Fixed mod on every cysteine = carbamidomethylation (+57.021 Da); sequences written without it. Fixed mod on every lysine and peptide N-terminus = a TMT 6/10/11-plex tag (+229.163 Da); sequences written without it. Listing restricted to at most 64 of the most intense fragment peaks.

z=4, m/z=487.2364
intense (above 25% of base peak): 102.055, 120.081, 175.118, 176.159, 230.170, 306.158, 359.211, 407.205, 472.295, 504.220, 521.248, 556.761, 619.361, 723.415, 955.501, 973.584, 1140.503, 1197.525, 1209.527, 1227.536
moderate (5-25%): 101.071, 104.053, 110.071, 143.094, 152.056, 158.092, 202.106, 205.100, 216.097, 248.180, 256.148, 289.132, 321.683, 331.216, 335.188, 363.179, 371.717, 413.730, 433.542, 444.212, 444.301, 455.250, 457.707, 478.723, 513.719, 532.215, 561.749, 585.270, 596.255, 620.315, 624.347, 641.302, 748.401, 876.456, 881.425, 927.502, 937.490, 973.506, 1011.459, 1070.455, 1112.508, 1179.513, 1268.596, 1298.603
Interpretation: EIFEQPESVVNTMR and a calcium ion in place of two protons (+37.947 Da), position not fixed by the fragments
Confidence in the match: 0.90
Precursor neutral mass: 1944.916 Da
Ions assigned:
175.118 y1 +R
306.158 y2 +M
407.205 y3 +T
521.248 y4 +N
620.315 y5 +V
1070.455 y9
359.211 b1 +E
472.295 b2 +I
619.361 b3 +F
748.401 b4 +E
876.456 b5 +Q
973.506 b6 +P
1140.503 b7 +E(+37.95)
1227.536 b8 +S
158.092 y1-NH3
289.132 y2-NH3
504.220 y4-NH3
955.501 b6-H2O
1209.527 b8-H2O
331.216 a1
444.301 a2
1112.508 a7
216.097 internal-NT
101.071 Imm-Q
102.055 Imm-E
104.053 Imm-M
120.081 Imm-F
230.170 intact tag

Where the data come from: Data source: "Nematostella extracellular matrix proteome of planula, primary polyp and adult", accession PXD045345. The sample material stems from Nematostella vectensis. Conditions of this sample: material: decellularized mesoglea (extracellular matrix). The proteins had been digested by trypsin. MS instrument: Q Exactive.